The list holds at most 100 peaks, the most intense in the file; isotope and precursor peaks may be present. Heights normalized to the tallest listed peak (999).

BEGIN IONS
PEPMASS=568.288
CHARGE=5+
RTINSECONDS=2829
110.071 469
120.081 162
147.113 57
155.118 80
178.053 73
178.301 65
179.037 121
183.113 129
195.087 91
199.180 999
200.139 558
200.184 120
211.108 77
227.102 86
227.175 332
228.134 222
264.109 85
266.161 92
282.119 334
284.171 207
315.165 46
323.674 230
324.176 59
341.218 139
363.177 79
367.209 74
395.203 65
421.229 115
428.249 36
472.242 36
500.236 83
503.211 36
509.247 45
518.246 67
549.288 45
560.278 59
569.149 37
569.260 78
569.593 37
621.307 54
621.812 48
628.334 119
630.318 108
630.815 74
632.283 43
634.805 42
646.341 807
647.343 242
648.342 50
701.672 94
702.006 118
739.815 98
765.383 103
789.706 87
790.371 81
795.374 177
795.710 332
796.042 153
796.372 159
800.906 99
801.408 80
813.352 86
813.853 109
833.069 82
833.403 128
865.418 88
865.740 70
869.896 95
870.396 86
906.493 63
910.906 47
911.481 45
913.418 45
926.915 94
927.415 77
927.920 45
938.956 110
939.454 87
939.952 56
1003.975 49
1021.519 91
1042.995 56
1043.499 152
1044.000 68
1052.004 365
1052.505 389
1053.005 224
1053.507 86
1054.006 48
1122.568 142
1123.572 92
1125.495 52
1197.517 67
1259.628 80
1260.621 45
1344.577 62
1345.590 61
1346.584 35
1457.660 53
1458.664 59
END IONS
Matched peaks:
147.11,y1
284.17,y2
421.23,y3
549.29,y4
646.34,y5
323.67,y5 2+
906.49,y7
1021.52,y8
1122.57,y9
1259.63,y10
630.32,y10 2+
765.38,y13 2+
800.91,y14 2+
865.42,y15 2+
938.96,y16 2+
1052.00,y18 2+
701.67,y18 3+
795.37,y21 3+
833.07,y22 3+
227.18,b2
341.22,b3
266.16,y2-H2O
621.31,y10-H2O 2+
1043.00,y18-H2O 2+
1043.50,y18-NH3 2+
199.18,a2
195.09,int. GH
200.14,int. LN-CO
227.10,int. PE
228.13,int. LN
264.11,int. SGH-H2O
282.12,int. SGH
315.17,int. NLS
363.18,int. PQH
395.20,int. LSGH
428.25,int. LNLS
500.24,int. PQHH
503.21,int. PEFE
110.07,imm(H)
120.08,imm(F)
200.18,a2 isotope
324.18,y5 2+ isotope
621.81,y10-H2O 2+ isotope
630.82,y10 2+ isotope
647.34,y5 isotope
648.34,y5 2nd isotope
702.01,y18 3+ isotope
795.71,y21 3+ isotope
796.04,y21 3+ 2nd isotope
796.37,y21 3+ 3rd isotope
801.41,y14 2+ isotope
833.40,y22 3+ isotope
939.45,y16 2+ isotope
939.95,y16 2+ 2nd isotope
1044.00,y18-NH3 2+ isotope
1052.51,y18 2+ isotope
1053.01,y18 2+ 2nd isotope
1053.51,y18 2+ 3rd isotope
1123.57,y9 isotope
1260.62,y10 isotope
Matches:
  LLNLSGHPEFEAGNVHTDFIPQHHK (0.99)
Mods: none
Monoisotopic mass: 2836.4045 Da
Explained intensity: 78%
Bonds covered: 17 of 24
Source protein: Methylcrotonoyl-CoA carboxylase subunit alpha, mitochondrial (MCCC1, Q96RQ3)
Protein positions: 470-494
Organism: Homo sapiens
Residues whose order the peaks leave open: S5-H7, P8-E9, G13-V15, F19-I20

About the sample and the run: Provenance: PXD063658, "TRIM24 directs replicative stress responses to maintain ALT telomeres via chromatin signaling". Biological source: Homo sapiens. Sample conditions: material: cells; extract: streptavidin pull-down of biotinylated proteins. Protease for the digest: trypsin. Spectra were recorded on Orbitrap Fusion Lumos using HCD fragmentation.